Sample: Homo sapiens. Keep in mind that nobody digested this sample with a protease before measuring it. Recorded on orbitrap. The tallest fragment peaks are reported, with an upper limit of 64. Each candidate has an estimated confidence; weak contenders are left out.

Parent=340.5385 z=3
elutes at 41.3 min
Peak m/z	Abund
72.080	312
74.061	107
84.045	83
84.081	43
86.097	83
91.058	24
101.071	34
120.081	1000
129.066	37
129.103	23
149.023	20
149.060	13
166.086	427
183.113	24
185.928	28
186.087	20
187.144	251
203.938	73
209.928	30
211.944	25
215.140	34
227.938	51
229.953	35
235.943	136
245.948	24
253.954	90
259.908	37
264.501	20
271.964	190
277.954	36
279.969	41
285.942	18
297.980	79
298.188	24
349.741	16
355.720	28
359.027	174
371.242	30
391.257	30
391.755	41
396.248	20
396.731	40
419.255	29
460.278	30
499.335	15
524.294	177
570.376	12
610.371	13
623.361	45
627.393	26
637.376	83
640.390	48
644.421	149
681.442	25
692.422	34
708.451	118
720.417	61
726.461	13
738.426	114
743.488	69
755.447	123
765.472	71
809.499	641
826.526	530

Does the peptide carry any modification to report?
No.

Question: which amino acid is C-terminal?
That is phenylalanine (F).

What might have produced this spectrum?
TLRKAGQVF (high)

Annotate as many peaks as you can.
72.080 Imm-V | 74.061 a1 | 84.045 Imm-Q-NH3 | 84.081 Imm-K-NH3 | 86.097 Imm-L/I | 101.071 Imm-Q | 120.081 Imm-F | 129.066 internal AG | 166.086 y1 | 186.087 internal GQ | 187.144 a2 | 215.140 b2 | 371.242 b3 | 419.255 b8-NH3++ | 499.335 b4 | 570.376 b5 | 610.371 b6-NH3 | 627.393 b6 | 738.426 b7-NH3 | 755.447 b7